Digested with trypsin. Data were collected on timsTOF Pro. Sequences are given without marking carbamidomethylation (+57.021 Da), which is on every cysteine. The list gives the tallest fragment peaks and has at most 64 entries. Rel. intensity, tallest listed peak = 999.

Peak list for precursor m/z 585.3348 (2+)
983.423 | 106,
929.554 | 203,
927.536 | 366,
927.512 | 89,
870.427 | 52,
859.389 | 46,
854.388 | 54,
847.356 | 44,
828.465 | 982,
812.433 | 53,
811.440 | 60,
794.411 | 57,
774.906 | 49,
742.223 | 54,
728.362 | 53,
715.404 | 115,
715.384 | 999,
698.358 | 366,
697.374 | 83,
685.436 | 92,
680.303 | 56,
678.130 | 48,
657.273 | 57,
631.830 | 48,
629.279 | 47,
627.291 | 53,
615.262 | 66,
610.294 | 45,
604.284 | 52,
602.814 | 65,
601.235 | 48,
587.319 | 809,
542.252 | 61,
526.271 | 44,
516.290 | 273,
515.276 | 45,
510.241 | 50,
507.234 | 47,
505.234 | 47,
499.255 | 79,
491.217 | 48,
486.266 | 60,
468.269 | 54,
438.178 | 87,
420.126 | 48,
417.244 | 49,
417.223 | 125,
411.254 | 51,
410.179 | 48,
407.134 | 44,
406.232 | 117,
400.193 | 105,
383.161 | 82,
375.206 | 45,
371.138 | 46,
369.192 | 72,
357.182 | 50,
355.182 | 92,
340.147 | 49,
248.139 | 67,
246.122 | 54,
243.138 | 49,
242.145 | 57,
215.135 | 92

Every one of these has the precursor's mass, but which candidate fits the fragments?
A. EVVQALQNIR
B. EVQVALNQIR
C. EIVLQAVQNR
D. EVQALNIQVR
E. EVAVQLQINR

Choice C, EIVLQAVQNR. The b and y ion matches total 0 for A, 1 for B, 7 for C, 1 for D and 0 for E.

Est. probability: 0.99
Peak identities: 417.223 [y3], 516.290 [y4], 587.319 [y5], 715.384 [y6], 828.465 [y7], 927.536 [y8], 243.138 [b2], 400.193 [y3-NH3], 499.255 [y4-NH3], 698.358 [y6-NH3], 811.440 [y7-NH3], 406.232 [y7-NH3++], 215.135 [a2]